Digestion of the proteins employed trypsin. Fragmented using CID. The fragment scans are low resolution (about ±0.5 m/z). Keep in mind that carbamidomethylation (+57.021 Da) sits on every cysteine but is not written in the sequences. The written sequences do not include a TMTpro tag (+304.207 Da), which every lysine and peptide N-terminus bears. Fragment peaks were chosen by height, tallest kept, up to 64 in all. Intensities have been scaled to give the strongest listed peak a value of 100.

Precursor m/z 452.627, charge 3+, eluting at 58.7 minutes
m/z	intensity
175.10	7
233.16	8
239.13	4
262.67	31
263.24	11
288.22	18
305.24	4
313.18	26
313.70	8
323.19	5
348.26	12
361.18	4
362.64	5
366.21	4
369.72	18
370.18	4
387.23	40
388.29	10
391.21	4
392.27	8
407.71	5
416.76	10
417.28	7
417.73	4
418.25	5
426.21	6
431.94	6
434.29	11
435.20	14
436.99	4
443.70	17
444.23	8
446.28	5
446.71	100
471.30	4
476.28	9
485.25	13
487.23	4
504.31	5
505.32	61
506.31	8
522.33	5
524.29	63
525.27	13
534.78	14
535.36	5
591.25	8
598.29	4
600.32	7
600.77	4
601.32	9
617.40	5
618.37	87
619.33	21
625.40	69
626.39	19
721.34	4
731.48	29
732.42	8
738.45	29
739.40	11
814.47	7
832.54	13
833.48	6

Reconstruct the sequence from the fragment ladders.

Charge 3+ and m/z 452.627 put the neutral mass of the precursor at 1354.859 Da.

The y-ion series, read from the C-terminus, with a start of 19.018 (water plus a proton):
y1 175.10: +156.08 = R
y2 288.22: +113.12 = L/I
y3 387.23: +99.01 = V
y4 524.29: +137.06 = H
y5 625.40: +101.11 = T
y6 738.45: +113.05 = L/I
Step from the final y ion to the whole peptide (MH+): 617.42 = an unresolved gap

b ladder, starting at 1.007 for a proton, read from the N-terminus:
b1 392.27: +391.26 = S with the terminal +304.21
b2 505.32: +113.05 = L/I
b3 618.37: +113.05 = L/I
b4 731.48: +113.11 = L/I
b5 832.54: +101.06 = T

The peptide in the match is SIILTHVIR, at 1354.862 Da by calculation. The steps do not tell L from I, so the letters chosen there are not shown by the ladders.

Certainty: 0.99
Labelled peaks: 175.10 is y1, 288.22 is y2, 387.23 is y3, 524.29 is y4, 262.67 is y4++, 625.40 is y5, 313.18 is y5++, 738.45 is y6, 369.72 is y6++, 426.21 is y7++, 392.27 is b1, 505.32 is b2, 618.37 is b3, 731.48 is b4, 366.21 is b4++, 832.54 is b5, 416.76 is b5++, 485.25 is b6++, 534.78 is b7++, 591.25 is b8++, 476.28 is b6-H2O++, 446.71 is precursor-H2O+++, 388.29 is y3 M+1, 506.31 is b2 M+1, 525.27 is y4 M+1, 619.33 is b3 M+1, 626.39 is y5 M+1, 732.42 is b4 M+1, 739.40 is y6 M+1